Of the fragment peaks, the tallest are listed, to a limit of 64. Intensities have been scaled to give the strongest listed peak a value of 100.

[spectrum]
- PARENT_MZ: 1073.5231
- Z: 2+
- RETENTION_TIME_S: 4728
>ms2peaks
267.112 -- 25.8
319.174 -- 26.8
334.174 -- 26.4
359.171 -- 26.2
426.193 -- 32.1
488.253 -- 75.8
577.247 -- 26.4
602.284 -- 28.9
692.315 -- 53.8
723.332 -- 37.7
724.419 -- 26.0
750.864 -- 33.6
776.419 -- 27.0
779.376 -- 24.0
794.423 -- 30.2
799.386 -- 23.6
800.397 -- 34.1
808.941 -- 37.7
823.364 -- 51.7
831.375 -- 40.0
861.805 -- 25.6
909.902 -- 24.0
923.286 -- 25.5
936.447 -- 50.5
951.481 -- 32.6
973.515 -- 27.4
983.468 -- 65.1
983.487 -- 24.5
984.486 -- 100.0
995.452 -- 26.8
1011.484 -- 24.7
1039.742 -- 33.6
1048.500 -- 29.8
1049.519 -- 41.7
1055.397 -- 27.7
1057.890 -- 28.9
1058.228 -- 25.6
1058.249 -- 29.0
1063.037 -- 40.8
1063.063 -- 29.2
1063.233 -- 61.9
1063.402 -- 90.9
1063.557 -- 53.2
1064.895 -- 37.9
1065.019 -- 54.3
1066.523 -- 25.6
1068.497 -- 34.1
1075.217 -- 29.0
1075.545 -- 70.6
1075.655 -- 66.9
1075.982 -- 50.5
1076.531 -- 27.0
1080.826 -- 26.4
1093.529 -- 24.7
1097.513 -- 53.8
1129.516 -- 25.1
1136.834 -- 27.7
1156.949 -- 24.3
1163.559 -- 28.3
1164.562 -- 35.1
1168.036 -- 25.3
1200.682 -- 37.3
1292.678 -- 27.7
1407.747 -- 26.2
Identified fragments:
y4: 488.253
prec-NH3²⁺: 1065.019
b7: 692.315
y10: 1097.513
b8: 823.364
b9: 936.447
b10: 1049.519
b11+i: 1164.562
b11: 1163.559
y9: 983.487
y7: 799.386
What it could be:
1) TGLSDAFMILNPSPDVPESR: good, 90%
Modifications: none
Elemental formula: C93H148N24O32S
Calculated mass: 2145.0412 Da
Backbone bonds with an ion: 7 of 19
Protein's organism: Homo sapiens
Measured neutral mass: 2145.032 Da
Order taken from the database: T1-F7, P12-S13, P14-V16, P17-R20

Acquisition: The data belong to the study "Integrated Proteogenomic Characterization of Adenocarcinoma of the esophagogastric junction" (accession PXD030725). The specimen is from Homo sapiens. Sample conditions: material: esophagogastric junction tissue. The protease here was trypsin. Instrument of acquisition: autoflex.